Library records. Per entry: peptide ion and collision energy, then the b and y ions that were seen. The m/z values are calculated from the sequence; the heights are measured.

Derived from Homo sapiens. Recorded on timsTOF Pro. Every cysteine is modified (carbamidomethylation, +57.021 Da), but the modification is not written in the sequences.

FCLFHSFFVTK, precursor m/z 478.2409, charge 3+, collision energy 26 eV
248.160  26% (y_2)
308.106  21% (b_2)
347.229  100% (y_3)
353.163  69% (b_5^2)
396.679  66% (b_6^2)
421.190  25% (b_3)
433.232  67% (y_7^2)
470.213  30% (b_7^2)
494.297  60% (y_4)
506.766  25% (y_8^2)
563.308  91% (y_9^2)
641.366  30% (y_5)
643.324  57% (y_10^2)
705.318  9% (b_5)
728.398  51% (y_6)
792.350  36% (b_6)
865.457  42% (y_7)
939.418  30% (b_7)
1012.525  55% (y_8)

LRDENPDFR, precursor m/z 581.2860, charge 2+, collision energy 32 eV
322.187  63% (y_2)
385.219  9% (b_3)
514.262  20% (b_4)
534.267  11% (y_4)
628.305  32% (b_5)
648.310  16% (y_5)
725.358  16% (b_6)
777.353  19% (y_6)
840.385  100% (b_7)
892.380  5% (y_7)

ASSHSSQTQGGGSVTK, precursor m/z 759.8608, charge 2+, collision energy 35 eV
347.229  64% (y_3)
383.167  89% (b_4)
434.261  19% (y_4)
470.199  63% (b_5)
491.282  80% (y_5)
548.304  29% (y_6)
557.231  41% (b_6)
605.325  66% (y_7)
685.290  33% (b_7)
733.384  64% (y_8)
786.338  54% (b_8)
834.432  79% (y_9)
914.396  90% (b_9)
962.490  57% (y_10)
1049.522  61% (y_11)
1136.554  100% (y_12)

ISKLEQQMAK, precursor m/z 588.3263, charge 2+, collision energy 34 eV
218.150  44% (y_2)
329.218  33% (b_3)
442.302  49% (b_4)
477.249  17% (y_4)
571.345  36% (b_5)
605.308  18% (y_5)
699.404  25% (b_6)
734.350  83% (y_6)
827.462  21% (b_7)
847.434  100% (y_7)
975.529  40% (y_8)
1062.561  9% (y_9)

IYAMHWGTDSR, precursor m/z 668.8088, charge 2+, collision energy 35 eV
262.151  58% (y_2)
277.155  48% (b_2)
348.192  63% (b_3)
377.178  5% (y_3)
478.226  20% (y_4)
479.232  14% (b_4)
535.247  93% (y_5)
616.291  40% (b_5)
721.326  100% (y_6)
802.370  12% (b_6)
858.385  41% (y_7)
859.392  36% (b_7)
960.440  4% (b_8)
989.426  28% (y_8)
1060.463  22% (y_9)
1075.467  19% (b_9)
1223.526  8% (y_10)

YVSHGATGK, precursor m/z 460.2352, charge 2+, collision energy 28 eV
305.182  44% (y_3)
376.219  34% (y_4)
433.241  86% (y_5)
487.230  43% (b_4)
544.251  58% (b_5)
570.299  57% (y_6)
615.289  55% (b_6)
657.331  100% (y_7)
716.336  23% (b_7)
756.400  22% (y_8)
773.358  27% (b_8)

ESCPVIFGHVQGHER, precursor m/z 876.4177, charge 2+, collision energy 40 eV
304.162  26% (y_2)
377.113  38% (b_3)
441.220  16% (y_3)
474.165  47% (b_4)
498.242  30% (y_4)
573.234  19% (b_5)
626.300  41% (y_5)
686.318  26% (b_6)
725.369  7% (y_6)
833.386  8% (b_7)
862.428  29% (y_7)
890.408  19% (b_8)
919.449  37% (y_8)
1066.518  100% (y_9)
1179.602  9% (y_10)
1278.670  17% (y_11)

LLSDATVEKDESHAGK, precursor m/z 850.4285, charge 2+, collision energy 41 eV
204.134  70% (y_2)
227.175  28% (b_2)
275.171  42% (y_3)
314.207  30% (b_3)
412.230  71% (y_4)
429.234  75% (b_4)
499.262  100% (y_5)
500.271  84% (b_5)
601.319  63% (b_6)
628.305  46% (y_6)
700.388  27% (b_7)
743.332  51% (y_7)
829.430  78% (b_8)
871.427  34% (y_8)
1000.469  11% (y_9)
1072.552  11% (b_10)
1099.538  27% (y_10)
1200.585  36% (y_11)
1201.595  47% (b_11)
1271.623  46% (y_12)
1425.686  29% (b_13)
1473.682  23% (y_14)

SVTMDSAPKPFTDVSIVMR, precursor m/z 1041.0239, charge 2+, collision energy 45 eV
405.228  25% (y_3)
621.255  100% (b_6)
692.292  20% (b_7)
704.412  24% (y_6)
917.440  45% (b_9)
920.487  31% (y_8)
1164.608  68% (y_10)
1389.756  49% (y_12)